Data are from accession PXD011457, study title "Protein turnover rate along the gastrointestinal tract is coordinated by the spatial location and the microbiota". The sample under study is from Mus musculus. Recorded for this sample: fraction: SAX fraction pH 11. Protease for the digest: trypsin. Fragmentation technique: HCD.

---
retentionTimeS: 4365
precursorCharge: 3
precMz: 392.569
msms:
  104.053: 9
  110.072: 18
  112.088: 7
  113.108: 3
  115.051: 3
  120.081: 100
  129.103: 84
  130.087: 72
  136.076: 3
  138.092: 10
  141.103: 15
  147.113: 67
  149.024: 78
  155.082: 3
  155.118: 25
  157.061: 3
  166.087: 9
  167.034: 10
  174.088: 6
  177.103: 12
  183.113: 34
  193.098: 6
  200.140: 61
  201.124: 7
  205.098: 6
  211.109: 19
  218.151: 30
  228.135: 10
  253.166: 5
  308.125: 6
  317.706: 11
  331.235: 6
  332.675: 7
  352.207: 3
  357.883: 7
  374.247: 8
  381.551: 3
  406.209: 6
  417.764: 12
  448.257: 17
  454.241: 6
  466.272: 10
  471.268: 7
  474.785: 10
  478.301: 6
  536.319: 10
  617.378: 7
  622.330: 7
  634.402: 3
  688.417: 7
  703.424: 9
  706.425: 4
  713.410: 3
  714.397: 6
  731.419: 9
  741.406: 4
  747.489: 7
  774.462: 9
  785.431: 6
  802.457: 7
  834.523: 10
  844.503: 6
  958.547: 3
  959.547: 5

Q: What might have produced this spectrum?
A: NLNSLRFLAK, probability 99%

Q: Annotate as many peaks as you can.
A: immonium R-NH3 at 112.088, immonium F at 120.081, y1-H2O at 129.103, y1-NH3 at 130.087, y1 at 147.113, a2 at 200.140, y2-NH3 at 201.124, b2-NH3 at 211.109, y2 at 218.151, b2 at 228.135, y5(2+) at 317.706, y3 at 331.235, y6(2+) at 374.247, y7(2+) at 417.764, y8-NH3(2+) at 466.272, b8-NH3(2+) at 471.268, y8(2+) at 474.785, y4 at 478.301, y5-NH3 at 617.378, y5 at 634.402, y6 at 747.489, y7 at 834.523, b8 at 958.547